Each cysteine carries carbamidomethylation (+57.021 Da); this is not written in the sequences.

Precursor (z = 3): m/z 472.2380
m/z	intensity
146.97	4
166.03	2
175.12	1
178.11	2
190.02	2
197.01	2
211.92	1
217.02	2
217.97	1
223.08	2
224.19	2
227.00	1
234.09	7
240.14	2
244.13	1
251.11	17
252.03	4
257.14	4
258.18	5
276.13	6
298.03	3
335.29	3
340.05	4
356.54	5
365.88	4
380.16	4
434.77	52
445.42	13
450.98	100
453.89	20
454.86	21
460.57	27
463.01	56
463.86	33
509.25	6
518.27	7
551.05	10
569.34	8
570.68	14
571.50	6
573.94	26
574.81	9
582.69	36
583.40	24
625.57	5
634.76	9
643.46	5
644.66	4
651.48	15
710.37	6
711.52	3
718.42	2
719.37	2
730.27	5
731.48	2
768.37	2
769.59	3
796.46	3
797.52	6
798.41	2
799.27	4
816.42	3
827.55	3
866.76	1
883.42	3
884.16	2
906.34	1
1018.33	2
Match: LHEEINM(ox)KEQK
Estimated probability: 0.99
Modified residues: oxidation on M7 | Elemental formula: C59H99N17O21S | Precursor mass error: -0.0 ppm | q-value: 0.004 | Protein match: Golgin subfamily B member 1 (GOLGB1, Q14789) | Protein positions: 2373-2383 | Protein's organism: Homo sapiens | Precursor neutral mass: 1413.692 Da
Assignments:
- 146.97: y1
- 251.11: b2
- 257.14: y2-18
- 258.18: y2-17
- 380.16: b3
- 434.77: y10^3
- 453.89: y7^2
- 509.25: b4
- 518.27: y8^2
- 570.68: b9^2
- 573.94: y9-18^2
- 582.69: y9^2
- 634.76: b10^2
- 651.48: y10^2
- 719.37: b6-17
- 883.42: b7

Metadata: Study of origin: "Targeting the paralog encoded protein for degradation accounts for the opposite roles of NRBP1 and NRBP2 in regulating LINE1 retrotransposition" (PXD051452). The sample was prepared from Homo sapiens. Experimental condition: strain: MCF-7; material: cells; extract: immunoprecipitate, in-gel trypsin digest. Proteolysis was carried out with trypsin. Expect fragment mass errors of up to 0.5 m/z.